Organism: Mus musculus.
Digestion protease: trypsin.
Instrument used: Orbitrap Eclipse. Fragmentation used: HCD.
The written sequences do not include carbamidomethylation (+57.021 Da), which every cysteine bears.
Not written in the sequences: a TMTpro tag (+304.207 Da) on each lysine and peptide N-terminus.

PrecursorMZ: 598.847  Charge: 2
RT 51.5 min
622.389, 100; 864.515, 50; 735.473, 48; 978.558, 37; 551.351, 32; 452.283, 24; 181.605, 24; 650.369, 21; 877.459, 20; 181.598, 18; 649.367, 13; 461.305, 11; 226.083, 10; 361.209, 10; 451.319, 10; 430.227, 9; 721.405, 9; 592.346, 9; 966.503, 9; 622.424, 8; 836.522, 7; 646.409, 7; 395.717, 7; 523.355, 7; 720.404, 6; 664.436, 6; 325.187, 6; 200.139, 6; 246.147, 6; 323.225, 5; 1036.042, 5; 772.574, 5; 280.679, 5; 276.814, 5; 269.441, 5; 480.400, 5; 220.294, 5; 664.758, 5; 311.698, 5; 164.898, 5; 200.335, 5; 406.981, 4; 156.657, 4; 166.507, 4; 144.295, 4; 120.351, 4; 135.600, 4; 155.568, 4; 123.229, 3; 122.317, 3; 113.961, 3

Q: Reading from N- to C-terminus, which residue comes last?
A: S, that is, serine.

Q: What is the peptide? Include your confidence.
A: FVALENIS
Probability: 98%

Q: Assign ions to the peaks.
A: 622.39 (b3) | 864.52 (b5) | 735.47 (b4) | 978.56 (b6) | 551.35 (b2) | 452.28 (b1) | 836.52 (a5) | 523.36 (a2)

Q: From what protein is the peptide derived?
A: Nuclear protein localization protein 4 homolog (Nploc4, P60670), residues 180 to 187.

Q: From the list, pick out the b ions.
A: b1, b2, b3, b4, b5 and b6.

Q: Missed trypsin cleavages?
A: Missed cleavages: none.